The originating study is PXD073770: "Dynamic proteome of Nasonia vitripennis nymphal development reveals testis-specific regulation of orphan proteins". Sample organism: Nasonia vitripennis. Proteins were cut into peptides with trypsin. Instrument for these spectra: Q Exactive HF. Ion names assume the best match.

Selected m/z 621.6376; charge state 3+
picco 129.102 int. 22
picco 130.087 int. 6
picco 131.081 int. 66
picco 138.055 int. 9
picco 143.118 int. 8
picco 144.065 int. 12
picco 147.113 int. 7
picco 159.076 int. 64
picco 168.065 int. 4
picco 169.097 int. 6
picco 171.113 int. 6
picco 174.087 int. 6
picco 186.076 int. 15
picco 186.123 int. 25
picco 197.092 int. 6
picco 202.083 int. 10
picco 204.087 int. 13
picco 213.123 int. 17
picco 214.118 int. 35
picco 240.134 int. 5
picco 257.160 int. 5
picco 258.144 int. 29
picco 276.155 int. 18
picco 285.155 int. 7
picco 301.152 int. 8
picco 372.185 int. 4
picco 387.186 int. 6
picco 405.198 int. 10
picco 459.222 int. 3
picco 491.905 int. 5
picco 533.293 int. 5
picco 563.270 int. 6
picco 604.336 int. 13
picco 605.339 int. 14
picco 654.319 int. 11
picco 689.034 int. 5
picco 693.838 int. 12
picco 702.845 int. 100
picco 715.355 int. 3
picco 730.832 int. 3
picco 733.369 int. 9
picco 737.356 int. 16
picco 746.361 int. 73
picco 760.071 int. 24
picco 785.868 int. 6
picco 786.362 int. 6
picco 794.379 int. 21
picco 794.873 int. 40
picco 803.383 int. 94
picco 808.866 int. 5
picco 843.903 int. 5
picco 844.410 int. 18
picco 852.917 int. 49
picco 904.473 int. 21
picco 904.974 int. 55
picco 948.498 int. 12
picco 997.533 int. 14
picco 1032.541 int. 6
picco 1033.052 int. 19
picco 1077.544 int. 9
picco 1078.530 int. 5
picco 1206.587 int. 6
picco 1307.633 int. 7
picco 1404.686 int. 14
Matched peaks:
- 129.102: y(1)-18
- 130.087: y(1)-17
- 131.081: a(2)
- 143.118: AV-28 internal
- 147.113: y(1)
- 159.076: b(2)
- 171.113: AV internal
- 174.087: NS-28 internal
- 186.123: VN-28 internal
- 202.083: NS internal
- 214.118: VN internal
- 240.134: b(3)-18
- 258.144: b(3)
- 276.155: y(2)
- 285.155: AVN internal
- 301.152: VNS internal
- 372.185: b(4)
- 387.186: y(3)-18
- 405.198: y(3)
- 459.222: b(5)
- 533.293: y(4)
- 654.319: y(11)(2+)
- 693.838: y(12)-18(2+)
- 702.845: y(12)(2+)
- 715.355: y(6)-18
- 733.369: y(6)
- 737.356: y(13)-18(2+)
- 746.361: y(13)(2+)
- 785.868: b(15)-17(2+)
- 786.362: b(8)
- 794.379: b(15)(2+)
- 794.873: y(14)-17(2+)
- 803.383: y(14)(2+)
- 844.410: y(15)-17(2+)
- 852.917: y(15)(2+)
- 948.498: y(8)
- 1077.544: y(9)
- 1206.587: y(10)
- 1307.633: y(11)
- 1404.686: y(12)
Putative peptide: SAVNSPTEESKEAKEEK
Estimated confidence: 99%
Monoisotopic mass: 1861.8905 Da | Backbone bonds with an ion: 13 of 16 | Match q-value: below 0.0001 | Protein match: Uncharacterized protein (100119412, A0A7M7G403) | Protein's organism: Nasonia vitripennis | Observed mass: 1861.891 Da | Order taken from the database: S1-A2, S10-K11, E12-A13